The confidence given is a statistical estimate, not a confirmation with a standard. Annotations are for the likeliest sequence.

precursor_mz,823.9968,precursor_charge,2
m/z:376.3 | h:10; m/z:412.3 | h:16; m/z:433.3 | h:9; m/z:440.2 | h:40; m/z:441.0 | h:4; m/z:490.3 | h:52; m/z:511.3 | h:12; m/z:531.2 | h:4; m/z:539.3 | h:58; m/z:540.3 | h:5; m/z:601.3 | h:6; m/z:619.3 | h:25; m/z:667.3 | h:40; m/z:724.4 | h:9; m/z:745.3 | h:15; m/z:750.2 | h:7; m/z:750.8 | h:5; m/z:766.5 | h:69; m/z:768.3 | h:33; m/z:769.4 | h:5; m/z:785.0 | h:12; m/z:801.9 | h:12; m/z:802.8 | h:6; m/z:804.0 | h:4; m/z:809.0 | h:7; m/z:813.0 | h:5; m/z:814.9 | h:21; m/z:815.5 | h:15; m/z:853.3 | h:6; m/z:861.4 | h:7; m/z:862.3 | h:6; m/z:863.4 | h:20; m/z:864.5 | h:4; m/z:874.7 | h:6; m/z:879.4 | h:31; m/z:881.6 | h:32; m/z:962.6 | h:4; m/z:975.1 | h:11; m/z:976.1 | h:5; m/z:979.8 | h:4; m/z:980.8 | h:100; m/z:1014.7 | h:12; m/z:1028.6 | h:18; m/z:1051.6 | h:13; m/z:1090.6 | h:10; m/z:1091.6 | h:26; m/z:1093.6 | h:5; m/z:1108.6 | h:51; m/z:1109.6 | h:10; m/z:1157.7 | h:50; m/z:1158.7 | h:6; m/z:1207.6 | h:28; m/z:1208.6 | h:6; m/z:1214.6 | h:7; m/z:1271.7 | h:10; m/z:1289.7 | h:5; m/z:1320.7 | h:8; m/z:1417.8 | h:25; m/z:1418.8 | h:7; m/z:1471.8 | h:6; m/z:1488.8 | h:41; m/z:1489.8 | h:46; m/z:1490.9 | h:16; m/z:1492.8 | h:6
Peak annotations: 376.3 -> y1 | 433.3 -> y2 | 490.3 -> y3 | 619.3 -> y4 | 766.5 -> y5 | 879.4 -> y6 | 1108.6 -> y8 | 1207.6 -> y9 | 1320.7 -> y10 | 539.3 -> b3 | 667.3 -> b4 | 768.3 -> b5 | 881.6 -> b6 | 1028.6 -> b7 | 1157.7 -> b8 | 1214.6 -> b9 | 1271.7 -> b10 | 601.3 -> y4-18 | 861.4 -> y6-18 | 962.6 -> y7-18 | 1090.6 -> y8-18 | 1091.6 -> y8-17 | 863.4 -> b6-18 | 412.3 -> a2 | 511.3 -> a3 | 440.2 -> b2 or y6^2 | 814.9 -> precursor-18^2 | 540.3 -> b3 13C | 769.4 -> b5 13C | 1109.6 -> y8 13C | 1158.7 -> b8 13C | 1208.6 -> y9 13C
Best hit: (+229.16)-PLVQTIFEGGK(+229.16)
Posterior probability: 0.99
Other possibilities: none in contention
PTMs: a TMT 6/10/11-plex tag on the N-terminus and a TMT 6/10/11-plex tag on K11
Elemental formula: C71[13C]8H129N15[15N]2O20
Precursor error: -1.1 ppm
Share of listed intensity explained: 63%
Backbone bonds with an ion: 10 of 10
Species: Homo sapiens
Order taken from the database: none

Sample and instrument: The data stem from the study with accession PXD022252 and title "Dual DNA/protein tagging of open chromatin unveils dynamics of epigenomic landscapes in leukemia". Sample species: Homo sapiens. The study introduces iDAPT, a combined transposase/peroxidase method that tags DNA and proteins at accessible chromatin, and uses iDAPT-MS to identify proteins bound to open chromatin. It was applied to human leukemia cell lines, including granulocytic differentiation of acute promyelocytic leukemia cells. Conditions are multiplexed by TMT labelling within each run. Sample details: material: nuclear lysate; extract: streptavidin enrichment of biotin-tagged chromatin proteins. Protease used: trypsin. Instrument: LTQ Orbitrap; fragmentation: CID. Fragment masses are of low resolution, good to about 0.5 m/z.